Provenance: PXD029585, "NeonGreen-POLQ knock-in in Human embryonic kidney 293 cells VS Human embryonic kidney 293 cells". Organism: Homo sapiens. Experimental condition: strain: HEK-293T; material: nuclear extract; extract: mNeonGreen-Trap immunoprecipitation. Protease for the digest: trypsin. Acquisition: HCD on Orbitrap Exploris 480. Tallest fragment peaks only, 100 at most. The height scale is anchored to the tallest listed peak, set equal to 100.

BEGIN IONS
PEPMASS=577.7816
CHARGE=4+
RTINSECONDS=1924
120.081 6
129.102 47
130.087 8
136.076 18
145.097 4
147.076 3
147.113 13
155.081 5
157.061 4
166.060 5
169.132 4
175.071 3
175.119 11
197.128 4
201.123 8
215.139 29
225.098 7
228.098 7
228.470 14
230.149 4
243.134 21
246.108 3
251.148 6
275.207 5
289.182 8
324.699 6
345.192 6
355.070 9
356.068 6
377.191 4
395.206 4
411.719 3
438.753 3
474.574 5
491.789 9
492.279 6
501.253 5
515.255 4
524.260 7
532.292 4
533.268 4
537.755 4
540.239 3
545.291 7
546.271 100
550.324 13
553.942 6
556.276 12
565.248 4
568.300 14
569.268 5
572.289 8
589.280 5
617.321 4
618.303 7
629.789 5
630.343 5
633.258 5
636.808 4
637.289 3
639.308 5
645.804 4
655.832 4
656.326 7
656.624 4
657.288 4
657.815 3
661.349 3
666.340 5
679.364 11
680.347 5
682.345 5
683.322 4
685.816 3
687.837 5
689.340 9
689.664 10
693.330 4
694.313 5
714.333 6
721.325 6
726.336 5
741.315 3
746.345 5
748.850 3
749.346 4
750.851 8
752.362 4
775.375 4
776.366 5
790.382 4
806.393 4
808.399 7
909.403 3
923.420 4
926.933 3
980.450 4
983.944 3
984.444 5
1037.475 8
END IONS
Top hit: LEVDSHSLHGPVNDEESSTKK
Est. probability: 99%
Not ruled out: nothing close
Calculated mass: 2307.0979 Da | Backbone bonds with an ion: 11 of 20 | Species: Homo sapiens | Order taken from the database: L1-E2, D4-L8, G10-V12, S17-T19
Marked peaks:
y1-H2O	129.102
a2	215.139
b2	243.134
y5	550.324
y1	147.113
y6	679.364
y19^3	689.340
y9	1037.475
b14^2	750.851
y1-NH3	130.087
y7	808.399
b20^3	721.325
y13^2	714.333
y18^2 M+1	984.444
y2	275.207
b13^2	693.330
y7-H2O	790.382
y8	923.420
y12-H2O^2	636.808
y12^2	645.804
y6-H2O	661.349
y12-NH3^2	637.289
y18^2	983.944